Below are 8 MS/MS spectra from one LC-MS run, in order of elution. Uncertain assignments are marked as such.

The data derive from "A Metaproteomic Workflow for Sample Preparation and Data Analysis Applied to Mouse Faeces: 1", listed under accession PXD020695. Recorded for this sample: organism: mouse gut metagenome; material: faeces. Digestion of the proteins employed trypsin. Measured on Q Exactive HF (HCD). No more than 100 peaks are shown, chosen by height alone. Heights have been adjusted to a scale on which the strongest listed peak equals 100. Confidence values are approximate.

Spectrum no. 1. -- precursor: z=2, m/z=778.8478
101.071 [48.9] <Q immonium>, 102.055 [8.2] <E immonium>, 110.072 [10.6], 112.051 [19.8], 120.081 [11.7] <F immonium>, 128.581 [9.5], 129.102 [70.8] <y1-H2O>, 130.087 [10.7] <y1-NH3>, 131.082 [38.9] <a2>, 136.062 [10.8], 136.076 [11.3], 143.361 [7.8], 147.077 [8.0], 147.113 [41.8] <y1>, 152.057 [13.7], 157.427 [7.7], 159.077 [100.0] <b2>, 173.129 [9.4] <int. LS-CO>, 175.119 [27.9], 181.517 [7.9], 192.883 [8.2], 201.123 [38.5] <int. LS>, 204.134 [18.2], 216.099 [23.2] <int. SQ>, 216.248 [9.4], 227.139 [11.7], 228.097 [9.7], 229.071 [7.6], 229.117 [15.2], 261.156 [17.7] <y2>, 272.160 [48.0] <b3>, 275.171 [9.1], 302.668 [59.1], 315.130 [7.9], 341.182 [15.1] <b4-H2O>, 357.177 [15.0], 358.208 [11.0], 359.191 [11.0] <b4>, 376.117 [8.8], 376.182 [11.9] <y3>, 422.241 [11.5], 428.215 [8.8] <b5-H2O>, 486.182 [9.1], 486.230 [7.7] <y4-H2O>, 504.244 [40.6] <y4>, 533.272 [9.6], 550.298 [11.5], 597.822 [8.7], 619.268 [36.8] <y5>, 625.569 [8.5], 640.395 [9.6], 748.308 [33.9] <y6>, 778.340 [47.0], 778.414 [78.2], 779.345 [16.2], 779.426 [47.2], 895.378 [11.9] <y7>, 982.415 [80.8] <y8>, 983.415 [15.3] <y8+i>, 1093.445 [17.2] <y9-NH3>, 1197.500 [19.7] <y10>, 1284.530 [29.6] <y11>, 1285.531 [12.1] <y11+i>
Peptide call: SALSSQSFEDQDNK as its M+1 isotope
ID confidence: high
Bond coverage: 11 of 13 | Residues whose order the peaks leave open: S1-A2, S5-Q6

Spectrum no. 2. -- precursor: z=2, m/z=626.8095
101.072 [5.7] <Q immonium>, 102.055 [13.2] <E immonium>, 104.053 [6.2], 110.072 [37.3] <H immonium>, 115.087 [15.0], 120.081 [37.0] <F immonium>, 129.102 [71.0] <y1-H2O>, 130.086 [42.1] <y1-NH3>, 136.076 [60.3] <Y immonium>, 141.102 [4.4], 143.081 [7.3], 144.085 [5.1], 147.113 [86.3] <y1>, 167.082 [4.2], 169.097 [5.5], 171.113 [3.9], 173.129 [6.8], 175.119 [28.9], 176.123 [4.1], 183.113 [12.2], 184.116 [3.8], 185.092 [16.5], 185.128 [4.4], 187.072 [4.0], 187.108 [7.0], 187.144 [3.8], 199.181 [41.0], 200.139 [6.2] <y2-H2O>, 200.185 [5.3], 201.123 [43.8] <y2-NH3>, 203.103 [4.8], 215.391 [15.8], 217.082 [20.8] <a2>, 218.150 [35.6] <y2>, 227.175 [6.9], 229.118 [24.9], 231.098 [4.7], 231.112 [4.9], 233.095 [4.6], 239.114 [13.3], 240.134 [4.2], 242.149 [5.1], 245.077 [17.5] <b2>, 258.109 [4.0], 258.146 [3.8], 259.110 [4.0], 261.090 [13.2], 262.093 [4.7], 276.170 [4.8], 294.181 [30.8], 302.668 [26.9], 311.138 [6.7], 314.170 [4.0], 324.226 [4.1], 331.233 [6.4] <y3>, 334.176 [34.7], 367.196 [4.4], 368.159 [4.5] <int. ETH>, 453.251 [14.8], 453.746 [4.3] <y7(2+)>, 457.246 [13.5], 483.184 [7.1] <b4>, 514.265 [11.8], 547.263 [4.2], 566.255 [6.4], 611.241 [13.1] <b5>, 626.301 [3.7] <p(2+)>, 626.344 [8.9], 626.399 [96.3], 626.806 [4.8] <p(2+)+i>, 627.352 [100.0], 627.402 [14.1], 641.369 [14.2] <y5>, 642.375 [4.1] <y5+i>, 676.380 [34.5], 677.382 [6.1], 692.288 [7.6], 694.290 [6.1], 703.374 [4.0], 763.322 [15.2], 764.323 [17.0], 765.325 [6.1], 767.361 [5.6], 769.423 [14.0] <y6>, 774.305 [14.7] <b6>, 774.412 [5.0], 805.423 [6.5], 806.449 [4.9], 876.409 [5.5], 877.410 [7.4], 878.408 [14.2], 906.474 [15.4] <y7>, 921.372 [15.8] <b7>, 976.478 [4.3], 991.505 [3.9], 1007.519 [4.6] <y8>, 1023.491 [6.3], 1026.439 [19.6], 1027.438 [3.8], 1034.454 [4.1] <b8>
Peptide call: DETHQYFLAK as its M+1 isotope
ID confidence: high
Bond coverage: 8 of 9 | Residues whose order the peaks leave open: D1-E2

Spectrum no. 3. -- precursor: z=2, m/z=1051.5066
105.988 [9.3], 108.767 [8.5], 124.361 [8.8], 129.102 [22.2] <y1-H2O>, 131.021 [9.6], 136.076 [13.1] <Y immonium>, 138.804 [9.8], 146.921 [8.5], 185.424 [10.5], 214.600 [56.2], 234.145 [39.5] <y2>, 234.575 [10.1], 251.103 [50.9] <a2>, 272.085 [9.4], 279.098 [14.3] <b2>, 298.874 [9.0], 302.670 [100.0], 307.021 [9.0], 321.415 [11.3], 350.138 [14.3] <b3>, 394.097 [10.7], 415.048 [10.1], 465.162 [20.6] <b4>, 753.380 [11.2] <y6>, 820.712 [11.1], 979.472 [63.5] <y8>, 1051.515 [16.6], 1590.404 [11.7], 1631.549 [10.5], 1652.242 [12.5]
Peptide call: DYADIESSKLPEYQIDSK as its M+1 isotope
ID confidence: fairly high
Bond coverage: 6 of 17 | Residues whose order the peaks leave open: D1-Y2, I5-L10, P11-E12, Y13-D16, S17-K18

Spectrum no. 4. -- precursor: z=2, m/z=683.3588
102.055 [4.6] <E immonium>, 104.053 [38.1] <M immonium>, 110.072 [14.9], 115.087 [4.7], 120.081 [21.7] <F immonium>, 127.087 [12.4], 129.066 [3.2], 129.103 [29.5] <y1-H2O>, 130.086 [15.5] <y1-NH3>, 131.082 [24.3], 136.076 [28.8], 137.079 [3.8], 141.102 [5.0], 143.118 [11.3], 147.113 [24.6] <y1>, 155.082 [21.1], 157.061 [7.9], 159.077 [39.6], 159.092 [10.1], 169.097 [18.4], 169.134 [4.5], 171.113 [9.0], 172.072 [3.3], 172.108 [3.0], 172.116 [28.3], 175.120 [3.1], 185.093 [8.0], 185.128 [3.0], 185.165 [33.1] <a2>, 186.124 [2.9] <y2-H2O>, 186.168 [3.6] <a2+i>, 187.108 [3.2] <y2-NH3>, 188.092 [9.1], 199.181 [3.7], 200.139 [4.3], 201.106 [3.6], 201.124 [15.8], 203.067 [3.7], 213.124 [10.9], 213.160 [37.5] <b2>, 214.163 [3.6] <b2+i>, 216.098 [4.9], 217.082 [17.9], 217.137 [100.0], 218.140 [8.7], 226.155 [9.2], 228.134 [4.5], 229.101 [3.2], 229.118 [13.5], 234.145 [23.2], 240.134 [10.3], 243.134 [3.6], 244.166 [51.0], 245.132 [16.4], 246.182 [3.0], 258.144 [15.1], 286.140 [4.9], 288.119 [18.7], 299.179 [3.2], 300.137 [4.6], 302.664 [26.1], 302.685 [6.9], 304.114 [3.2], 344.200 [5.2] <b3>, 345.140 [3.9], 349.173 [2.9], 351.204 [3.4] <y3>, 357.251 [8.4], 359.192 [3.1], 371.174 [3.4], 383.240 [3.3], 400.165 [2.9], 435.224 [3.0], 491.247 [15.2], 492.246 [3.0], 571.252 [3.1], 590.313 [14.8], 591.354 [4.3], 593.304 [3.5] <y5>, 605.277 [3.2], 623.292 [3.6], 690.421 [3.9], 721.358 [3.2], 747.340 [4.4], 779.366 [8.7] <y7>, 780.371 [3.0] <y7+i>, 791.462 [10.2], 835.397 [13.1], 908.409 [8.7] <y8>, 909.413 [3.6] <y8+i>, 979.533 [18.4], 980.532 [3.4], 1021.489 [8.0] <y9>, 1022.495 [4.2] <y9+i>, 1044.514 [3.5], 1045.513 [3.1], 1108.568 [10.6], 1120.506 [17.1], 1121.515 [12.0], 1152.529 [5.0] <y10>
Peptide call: VLMLEADNQFGK as its M+1 isotope
ID confidence: medium

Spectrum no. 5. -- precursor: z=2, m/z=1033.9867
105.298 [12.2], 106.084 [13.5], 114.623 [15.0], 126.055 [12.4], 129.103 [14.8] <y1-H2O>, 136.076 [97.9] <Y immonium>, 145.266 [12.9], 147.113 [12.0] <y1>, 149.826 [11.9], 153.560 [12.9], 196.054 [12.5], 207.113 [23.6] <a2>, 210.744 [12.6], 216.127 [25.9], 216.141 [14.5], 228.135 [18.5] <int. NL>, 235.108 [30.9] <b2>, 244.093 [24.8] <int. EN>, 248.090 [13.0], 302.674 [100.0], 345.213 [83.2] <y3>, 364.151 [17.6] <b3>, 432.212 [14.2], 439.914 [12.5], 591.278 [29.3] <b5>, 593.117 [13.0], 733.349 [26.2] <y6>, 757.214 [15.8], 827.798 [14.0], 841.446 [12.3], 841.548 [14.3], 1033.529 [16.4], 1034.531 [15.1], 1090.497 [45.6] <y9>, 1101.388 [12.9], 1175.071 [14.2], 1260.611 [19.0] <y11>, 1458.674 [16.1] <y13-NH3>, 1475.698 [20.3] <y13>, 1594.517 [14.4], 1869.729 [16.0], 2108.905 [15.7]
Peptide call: YAENLNTGLIEDWSDPTK as its M+1 isotope
ID confidence: medium
Could also be: YAEN[Deamidated]LNTGLIEDWSDPTK - very low
The extra dalton could be deamidation or an isotope peak.

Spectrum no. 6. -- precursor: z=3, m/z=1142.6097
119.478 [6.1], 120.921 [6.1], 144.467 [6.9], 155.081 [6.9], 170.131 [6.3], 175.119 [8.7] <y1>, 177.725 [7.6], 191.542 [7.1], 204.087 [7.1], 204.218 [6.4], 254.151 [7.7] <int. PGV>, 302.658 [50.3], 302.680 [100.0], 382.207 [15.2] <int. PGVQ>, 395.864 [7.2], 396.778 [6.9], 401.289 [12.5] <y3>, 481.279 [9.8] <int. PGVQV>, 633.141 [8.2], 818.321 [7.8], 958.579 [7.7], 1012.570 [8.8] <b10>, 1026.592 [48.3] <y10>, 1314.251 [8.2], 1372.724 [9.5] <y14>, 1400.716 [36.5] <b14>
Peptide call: RPVTSVTSALEGMAPGVQVNGSTGTPGSSPSILIR as its M+2 isotope
ID confidence: low
Could also be: RPVTSVTSALEGMAPGVQVN[Deamidated]GSTGTPGSSPSILIR as its M+1 isotope - very low
The extra dalton could be deamidation or an isotope peak.

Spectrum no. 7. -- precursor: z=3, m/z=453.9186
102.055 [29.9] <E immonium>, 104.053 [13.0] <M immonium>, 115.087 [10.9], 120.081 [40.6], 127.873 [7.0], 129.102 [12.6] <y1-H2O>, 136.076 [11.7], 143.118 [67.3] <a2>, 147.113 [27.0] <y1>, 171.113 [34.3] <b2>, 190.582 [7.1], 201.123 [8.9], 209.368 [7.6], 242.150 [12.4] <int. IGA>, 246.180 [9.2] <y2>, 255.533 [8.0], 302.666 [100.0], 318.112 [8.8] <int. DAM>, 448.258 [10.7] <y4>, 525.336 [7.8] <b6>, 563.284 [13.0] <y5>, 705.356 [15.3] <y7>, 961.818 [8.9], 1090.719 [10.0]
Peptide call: GLIGAIEAADAMVK as its M+1 isotope
ID confidence: high
Bond coverage: 7 of 13 | Residues whose order the peaks leave open: G1-L2, I3-I6, A11-M12

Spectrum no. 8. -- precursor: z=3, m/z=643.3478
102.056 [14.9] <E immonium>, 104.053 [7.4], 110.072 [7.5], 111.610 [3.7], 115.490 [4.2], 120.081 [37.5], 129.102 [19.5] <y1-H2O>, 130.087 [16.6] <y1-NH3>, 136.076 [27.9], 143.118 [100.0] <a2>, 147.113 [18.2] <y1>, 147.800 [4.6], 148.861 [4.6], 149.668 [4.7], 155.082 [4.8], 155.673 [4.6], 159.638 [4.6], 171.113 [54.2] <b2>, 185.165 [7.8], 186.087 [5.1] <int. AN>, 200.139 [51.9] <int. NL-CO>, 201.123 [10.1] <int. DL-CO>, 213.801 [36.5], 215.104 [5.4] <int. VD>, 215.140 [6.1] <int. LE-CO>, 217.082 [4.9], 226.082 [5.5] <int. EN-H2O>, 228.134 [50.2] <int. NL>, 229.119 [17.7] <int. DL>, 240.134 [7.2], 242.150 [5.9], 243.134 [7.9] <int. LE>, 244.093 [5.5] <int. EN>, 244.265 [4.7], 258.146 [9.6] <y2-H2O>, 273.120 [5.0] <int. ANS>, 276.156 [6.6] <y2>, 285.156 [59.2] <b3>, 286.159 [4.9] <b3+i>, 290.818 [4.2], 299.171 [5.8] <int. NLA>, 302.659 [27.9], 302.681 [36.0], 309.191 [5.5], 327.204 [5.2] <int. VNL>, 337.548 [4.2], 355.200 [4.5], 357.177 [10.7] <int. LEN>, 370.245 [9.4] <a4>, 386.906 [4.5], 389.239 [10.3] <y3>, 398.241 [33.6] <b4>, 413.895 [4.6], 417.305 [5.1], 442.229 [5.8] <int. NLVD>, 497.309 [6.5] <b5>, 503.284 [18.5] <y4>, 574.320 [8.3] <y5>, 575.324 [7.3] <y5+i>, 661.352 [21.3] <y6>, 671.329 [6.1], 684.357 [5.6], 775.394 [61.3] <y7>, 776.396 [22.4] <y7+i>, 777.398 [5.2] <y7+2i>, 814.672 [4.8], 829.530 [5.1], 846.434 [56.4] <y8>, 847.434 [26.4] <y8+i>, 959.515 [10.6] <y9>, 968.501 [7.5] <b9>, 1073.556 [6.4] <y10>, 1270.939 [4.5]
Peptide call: AVNLVDLENLANSANLEK as its M+1 isotope
ID confidence: high
Bond coverage: 14 of 17 | Residues whose order the peaks leave open: A1-V2, D6-E8